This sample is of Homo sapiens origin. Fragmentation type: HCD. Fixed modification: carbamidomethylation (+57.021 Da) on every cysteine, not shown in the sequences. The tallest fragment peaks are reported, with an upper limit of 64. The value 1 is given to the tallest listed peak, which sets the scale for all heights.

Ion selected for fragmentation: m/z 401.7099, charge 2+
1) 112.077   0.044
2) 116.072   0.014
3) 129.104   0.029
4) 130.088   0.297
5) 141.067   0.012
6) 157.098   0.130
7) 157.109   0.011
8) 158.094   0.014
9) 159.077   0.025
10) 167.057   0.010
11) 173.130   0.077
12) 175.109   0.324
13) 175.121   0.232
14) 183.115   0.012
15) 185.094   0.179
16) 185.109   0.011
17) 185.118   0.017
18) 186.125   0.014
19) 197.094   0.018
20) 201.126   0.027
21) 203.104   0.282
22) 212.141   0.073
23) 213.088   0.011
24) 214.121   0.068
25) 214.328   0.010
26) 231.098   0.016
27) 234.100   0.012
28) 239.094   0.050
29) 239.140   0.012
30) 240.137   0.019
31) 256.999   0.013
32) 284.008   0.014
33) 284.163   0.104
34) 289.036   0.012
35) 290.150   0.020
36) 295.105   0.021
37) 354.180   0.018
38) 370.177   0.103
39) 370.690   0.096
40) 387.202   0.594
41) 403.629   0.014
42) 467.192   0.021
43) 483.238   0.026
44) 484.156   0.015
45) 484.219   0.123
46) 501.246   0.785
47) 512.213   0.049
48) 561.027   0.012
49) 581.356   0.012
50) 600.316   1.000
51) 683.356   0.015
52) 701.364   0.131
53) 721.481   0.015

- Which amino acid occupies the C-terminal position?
  R = arginine.

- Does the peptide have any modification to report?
  No.

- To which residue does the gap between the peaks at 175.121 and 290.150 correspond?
  Observed difference: 115.029. Matching residue: aspartate (D). Residue mass: 115.027.

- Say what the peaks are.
  y1+ +R 175.121
y2+ +D 290.150
y3+ +P 387.202
y4+ +N 501.246
y5+ +V 600.316
y6+ +T 701.364
b2+ +TT 203.104
y1-H2O+ 157.109
y1-NH3+ 158.094
y3-NH3+ 370.177
y4-H2O+ 483.238
y4-NH3+ 484.219
y6-H2O+ 683.356
b2-H2O+ 185.094
b3-H2O+ 284.163
a2+ 175.109
int(TV-CO) 173.130
int(TV-H2O) 183.115
int(VN-CO) 186.125
int(TV) 201.126
int(PD) 213.088
int(VN) 214.121

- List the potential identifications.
  1. TTVNPDR (very strong)